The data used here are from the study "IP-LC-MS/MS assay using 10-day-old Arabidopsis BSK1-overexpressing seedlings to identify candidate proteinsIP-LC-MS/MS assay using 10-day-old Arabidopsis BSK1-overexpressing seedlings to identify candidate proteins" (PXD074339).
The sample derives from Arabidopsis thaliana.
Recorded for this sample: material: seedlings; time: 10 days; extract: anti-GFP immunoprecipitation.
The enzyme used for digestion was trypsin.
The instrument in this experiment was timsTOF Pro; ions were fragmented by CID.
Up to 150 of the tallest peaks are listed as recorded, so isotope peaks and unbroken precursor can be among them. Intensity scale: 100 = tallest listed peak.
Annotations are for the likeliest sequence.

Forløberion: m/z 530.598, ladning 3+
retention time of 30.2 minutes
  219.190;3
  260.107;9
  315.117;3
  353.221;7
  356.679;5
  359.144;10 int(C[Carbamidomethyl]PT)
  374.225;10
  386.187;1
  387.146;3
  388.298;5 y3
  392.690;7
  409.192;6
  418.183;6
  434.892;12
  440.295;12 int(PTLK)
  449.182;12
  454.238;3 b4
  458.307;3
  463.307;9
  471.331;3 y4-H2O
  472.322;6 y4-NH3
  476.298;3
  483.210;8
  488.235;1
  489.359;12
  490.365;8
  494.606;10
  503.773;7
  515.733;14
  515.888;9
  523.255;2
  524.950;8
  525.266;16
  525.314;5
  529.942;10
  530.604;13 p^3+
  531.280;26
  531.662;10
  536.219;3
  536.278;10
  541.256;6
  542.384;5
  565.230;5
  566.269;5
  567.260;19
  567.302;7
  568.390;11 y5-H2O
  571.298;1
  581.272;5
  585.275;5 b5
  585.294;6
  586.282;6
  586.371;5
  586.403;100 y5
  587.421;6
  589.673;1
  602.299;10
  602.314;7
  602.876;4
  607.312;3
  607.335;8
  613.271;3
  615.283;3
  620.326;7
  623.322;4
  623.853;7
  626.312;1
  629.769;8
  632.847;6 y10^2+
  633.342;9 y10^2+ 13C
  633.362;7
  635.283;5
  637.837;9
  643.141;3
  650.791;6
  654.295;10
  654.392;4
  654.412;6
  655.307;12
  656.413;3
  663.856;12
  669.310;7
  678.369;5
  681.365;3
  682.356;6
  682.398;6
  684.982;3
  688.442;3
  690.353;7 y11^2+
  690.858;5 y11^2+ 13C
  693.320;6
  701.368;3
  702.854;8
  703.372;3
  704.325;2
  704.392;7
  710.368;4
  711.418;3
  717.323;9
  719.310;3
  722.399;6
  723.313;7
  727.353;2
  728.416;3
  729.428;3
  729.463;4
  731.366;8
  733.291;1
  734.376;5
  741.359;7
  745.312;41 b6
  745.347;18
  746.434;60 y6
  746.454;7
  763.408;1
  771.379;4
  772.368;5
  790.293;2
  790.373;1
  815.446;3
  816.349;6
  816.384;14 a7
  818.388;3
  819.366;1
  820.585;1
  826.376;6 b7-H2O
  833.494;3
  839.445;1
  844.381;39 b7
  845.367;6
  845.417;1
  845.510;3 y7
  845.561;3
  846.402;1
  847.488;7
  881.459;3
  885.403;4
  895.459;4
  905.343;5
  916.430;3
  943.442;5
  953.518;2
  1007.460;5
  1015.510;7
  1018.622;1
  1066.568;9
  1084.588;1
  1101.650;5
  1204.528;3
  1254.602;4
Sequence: [Gln->pyro-Glu]-QVDKMC[Carbamidomethyl]VC[Carbamidomethyl]PTLKK
Conf.: confident
PTMs: cyclisation to pyroglutamate on the N-terminus, carbamidomethylation on C6 and carbamidomethylation on C8
Monoisotopic mass: 1588.7775 Da
Intensity explained: 32%
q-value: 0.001
Protein: 2S seed storage protein 5 (SESA5, Q9FH31)
Protein positions: 108-120
Protein's organism: Arabidopsis thaliana
Measured neutral mass: 1588.772 Da